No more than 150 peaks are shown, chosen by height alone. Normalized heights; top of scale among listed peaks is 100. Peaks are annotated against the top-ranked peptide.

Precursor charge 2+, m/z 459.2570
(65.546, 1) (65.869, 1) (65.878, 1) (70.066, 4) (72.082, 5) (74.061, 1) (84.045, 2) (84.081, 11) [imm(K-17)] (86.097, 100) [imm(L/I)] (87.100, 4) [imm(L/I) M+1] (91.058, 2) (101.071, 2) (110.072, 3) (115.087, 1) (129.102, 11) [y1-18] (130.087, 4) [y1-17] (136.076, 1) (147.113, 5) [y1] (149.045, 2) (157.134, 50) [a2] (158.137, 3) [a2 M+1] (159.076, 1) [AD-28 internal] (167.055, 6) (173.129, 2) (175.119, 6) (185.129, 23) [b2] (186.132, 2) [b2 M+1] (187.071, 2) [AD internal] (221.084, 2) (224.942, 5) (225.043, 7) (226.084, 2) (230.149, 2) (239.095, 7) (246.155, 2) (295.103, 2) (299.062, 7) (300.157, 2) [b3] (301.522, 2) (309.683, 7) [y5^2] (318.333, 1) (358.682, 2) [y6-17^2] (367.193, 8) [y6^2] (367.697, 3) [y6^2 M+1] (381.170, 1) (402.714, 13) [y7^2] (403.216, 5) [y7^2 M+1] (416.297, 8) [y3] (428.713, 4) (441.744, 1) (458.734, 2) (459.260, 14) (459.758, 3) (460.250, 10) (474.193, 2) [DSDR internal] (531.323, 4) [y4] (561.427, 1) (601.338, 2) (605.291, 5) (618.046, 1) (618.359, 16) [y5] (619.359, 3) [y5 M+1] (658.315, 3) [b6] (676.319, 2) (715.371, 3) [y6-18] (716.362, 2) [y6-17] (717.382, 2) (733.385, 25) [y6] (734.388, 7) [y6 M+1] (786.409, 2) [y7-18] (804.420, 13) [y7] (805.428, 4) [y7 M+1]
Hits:
1. LADSDRIK | very strong
Modifications: none | Chemical formula: C38H68N12O14 | Matched intensity: 73% | Cleavages seen: 7 of 7 | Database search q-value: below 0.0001 | Precursor neutral mass: 916.499 Da | Residues the ladder does not order: none

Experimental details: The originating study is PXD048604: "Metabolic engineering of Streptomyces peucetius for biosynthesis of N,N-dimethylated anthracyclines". Organism(s): Streptomyces peucetius subsp. caesius. The proteins underwent trypsin digestion. The spectra come from Q Exactive HF, and fragmentation was by HCD.